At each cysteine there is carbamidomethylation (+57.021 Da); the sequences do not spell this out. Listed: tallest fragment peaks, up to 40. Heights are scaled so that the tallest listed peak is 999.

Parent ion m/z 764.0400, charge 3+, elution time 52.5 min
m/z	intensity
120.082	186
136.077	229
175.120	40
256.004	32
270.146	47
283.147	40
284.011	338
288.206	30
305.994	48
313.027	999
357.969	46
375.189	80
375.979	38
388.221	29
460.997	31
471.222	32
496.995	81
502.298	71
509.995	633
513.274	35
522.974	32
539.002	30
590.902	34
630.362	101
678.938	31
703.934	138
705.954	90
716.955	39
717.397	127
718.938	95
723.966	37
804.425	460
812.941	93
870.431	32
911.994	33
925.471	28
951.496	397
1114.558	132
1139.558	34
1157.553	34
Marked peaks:
mz,ion
804.425,y7+
951.496,y8+
136.077,immonium Y
120.082,immonium F
1114.558,y9+
717.397,y6+
630.362,y5+
375.189,b4+
502.298,y4+
270.146,b3-H2O+
175.120,y1+
513.274,b6-H2O+
870.431,b9-H2O+
288.206,y2+
Leading candidate: SSLSGVEN[+0.9840]LNSSYFSSQDVLR
Reliability: about even
Lower-ranked matches: SSLSGVENLN[+0.9840]SSYFSSQDVLR - less likely; SSLSGVENLNSSYFSSQDVLR picked at isotope +1 - less likely
Source protein: Zinc finger and BTB domain-containing protein 18 (ZBTB18, Q99592); Protein positions: 246-266; Measured neutral mass: 2289.098 Da

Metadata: The sample was prepared from Homo sapiens. Proteins were proteolysed with trypsin. Fragmentation was carried out by HCD.